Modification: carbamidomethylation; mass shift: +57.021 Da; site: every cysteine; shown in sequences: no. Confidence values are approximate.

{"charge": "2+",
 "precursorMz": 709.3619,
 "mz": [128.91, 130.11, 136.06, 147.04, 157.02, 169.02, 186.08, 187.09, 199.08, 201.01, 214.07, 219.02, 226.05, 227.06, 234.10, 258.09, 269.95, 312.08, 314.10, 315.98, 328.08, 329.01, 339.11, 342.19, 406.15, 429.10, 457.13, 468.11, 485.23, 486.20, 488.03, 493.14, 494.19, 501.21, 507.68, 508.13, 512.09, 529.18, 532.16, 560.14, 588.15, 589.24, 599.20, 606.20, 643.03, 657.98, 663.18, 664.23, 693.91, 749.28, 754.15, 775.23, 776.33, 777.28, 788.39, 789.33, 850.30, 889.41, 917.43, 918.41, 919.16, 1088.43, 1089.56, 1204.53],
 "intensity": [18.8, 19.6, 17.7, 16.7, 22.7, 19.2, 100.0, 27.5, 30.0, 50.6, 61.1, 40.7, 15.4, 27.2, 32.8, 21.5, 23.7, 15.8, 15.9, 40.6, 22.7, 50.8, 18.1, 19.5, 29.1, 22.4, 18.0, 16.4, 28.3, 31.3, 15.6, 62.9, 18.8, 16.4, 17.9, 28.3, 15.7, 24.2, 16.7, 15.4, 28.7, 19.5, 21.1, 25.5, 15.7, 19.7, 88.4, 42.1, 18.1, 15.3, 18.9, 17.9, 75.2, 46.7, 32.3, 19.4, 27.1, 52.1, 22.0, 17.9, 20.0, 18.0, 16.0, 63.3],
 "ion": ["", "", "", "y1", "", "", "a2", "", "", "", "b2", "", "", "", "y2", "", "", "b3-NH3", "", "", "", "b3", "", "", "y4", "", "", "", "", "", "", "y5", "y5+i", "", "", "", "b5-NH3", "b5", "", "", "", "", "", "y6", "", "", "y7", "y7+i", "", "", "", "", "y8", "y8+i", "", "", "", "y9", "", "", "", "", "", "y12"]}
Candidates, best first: {"NVDAEIIGISGDSK": "99%"}
PTMs: none | Theoretical neutral mass: 1416.7096 Da | Error: -0.3 ppm | Explained intensity: 44% | Source protein: thioredoxin-dependent peroxiredoxin (Tery_3182, Q10ZL7) | Position in protein: 62-75 | Measured neutral mass: 1416.709 Da | Order taken from the database: N1-V2, A4-E5, G11-D12

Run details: Species sampled: Trichodesmium erythraeum IMS101. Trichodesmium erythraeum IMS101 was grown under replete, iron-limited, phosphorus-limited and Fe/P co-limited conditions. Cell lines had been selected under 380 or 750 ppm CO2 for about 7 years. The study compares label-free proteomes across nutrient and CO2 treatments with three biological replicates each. Sample details: strain: IMS101. enzyme=trypsin. Instrument = Orbitrap Fusion. Fragments were measured at unit resolution, so match them within 0.5 m/z.